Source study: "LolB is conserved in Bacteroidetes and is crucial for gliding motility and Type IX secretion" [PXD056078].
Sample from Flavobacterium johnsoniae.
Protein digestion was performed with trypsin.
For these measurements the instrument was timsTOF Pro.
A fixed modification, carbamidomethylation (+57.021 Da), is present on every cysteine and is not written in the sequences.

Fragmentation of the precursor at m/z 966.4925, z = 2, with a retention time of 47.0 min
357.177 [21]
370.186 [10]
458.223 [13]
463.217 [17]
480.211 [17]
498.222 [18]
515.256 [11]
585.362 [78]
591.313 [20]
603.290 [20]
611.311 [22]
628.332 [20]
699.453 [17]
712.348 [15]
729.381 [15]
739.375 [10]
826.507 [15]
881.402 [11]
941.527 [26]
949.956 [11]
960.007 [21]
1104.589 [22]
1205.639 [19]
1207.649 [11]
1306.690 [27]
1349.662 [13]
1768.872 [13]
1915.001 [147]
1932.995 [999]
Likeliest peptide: YKGLEFFGTIELASGGDK (60%)
Observed mass: 1930.970 Da
Fragment ions: {"b5": 591.313, "y5": 463.217, "b17-NH3": 1768.872, "y11-H2O++": 515.256}